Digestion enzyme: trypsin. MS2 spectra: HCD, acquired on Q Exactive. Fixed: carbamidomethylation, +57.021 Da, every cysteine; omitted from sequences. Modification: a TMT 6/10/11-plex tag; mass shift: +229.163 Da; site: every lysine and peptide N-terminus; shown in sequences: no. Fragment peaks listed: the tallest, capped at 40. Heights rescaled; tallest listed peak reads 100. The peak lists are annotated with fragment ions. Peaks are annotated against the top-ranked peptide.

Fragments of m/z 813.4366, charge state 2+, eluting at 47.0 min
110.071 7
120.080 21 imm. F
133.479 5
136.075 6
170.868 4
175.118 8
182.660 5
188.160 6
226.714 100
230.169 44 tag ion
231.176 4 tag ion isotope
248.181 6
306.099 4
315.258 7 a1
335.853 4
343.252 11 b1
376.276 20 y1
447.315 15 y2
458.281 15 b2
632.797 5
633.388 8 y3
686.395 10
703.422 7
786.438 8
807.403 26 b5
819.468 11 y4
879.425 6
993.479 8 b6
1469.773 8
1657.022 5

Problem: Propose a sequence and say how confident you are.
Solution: LDFSDWWAK [very high, 99%]

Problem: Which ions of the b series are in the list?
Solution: b1, b2, b5 and b6.

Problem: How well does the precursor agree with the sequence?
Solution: Calc. m/z 813.4400, error -4.2 ppm.

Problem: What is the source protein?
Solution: Probable xyloglucan glycosyltransferase 5 (CSLC5, Q9SB75), residues 5 to 13.

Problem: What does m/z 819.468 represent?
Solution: m/z 819.468 corresponds to y4, i.e. the last 4 residues (WWAK), charge 1+.